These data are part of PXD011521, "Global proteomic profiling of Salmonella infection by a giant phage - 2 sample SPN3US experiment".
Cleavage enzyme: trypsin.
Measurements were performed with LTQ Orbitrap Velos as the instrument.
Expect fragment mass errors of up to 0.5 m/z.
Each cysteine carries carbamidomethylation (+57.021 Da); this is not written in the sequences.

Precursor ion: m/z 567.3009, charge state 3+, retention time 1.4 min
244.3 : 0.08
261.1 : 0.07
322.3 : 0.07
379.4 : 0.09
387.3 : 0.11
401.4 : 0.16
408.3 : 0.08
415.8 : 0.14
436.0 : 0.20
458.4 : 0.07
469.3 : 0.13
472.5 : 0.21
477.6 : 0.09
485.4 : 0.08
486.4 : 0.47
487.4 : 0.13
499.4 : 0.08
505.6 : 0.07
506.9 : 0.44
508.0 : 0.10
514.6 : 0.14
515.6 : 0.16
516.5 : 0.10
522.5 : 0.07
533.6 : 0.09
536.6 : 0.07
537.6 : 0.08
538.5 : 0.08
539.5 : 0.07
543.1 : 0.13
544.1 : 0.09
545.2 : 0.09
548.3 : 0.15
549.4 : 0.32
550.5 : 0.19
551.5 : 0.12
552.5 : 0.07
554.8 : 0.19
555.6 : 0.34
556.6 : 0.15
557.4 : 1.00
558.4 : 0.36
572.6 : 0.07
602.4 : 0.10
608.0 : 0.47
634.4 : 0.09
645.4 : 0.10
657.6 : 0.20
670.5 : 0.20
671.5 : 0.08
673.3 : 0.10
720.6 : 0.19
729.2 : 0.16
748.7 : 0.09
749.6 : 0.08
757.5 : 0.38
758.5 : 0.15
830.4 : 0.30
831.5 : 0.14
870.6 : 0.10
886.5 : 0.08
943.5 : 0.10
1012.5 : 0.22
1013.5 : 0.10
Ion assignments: 244.3 [y2]; 486.4 [y4]; 557.4 [y5]; 670.5 [y6]; 757.5 [y7]; 379.4 [y7(2+)]; 870.6 [y8]; 436.0 [y8(2+)]; 485.4 [y9(2+)]; 720.6 [y13(2+)]; 261.1 [b2]; 408.3 [b3]; 634.4 [b5]; 830.4 [b7]; 415.8 [b7(2+)]; 943.5 [b8]; 472.5 [b8(2+)]; 572.6 [b10(2+)]; 608.0 [b11(2+)]; 729.2 [b13(2+)]; 469.3 [y4-NH3]; 506.9 [b9-H2O(2+)]; 487.4 [y4 M+1]; 558.4 [y5 M+1]; 671.5 [y6 M+1]; 758.5 [y7 M+1]; 831.5 [b7 M+1]
Proposed sequence: MEFPEPVISLAIEPK
Probability: 99%
Competing matches: nothing close
Modified residues: none; Molecular formula: C79H126N16O23S; Theoretical neutral mass: 1698.8902 Da; Measured neutral mass: 1698.881 Da; Residues the ladder does not order: M1-E2, P4-E5, I12-E13, P14-K15